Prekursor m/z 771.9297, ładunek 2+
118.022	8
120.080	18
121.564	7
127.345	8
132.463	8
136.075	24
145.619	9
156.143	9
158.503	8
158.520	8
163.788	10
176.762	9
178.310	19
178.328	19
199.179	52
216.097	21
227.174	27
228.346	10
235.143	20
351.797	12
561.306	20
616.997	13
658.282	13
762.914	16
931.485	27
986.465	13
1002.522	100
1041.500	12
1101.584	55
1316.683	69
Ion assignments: 561.306 [y4]; 931.485 [y7]; 1002.522 [y8]; 1101.584 [y9]; 1316.683 [y11]; 227.174 [b2]; 199.179 [a2]; 762.914 [precursor-18^2]; 216.097 [int SQ]
Potential peptides:
1. LISQVAEQLWEVK 90%
Modified residues: none
Molecular formula: C71H115N17O21
Calculated mass: 1541.8453 Da
Precursor mass error: -0.3 ppm
Bond coverage: 5 of 12
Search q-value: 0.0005
Precursor neutral mass: 1541.845 Da

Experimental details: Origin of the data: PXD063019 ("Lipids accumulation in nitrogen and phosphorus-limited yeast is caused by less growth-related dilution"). Species listed for the study: Yarrowia lipolytica and Rhodotorula toruloides. Recorded for this sample: strain: IFO0880; material: cells; method: label-free data-dependent acquisition, Orbitrap Fusion Lumos. Proteins were cut into peptides with trypsin. Tandem mass spectra were obtained by HCD.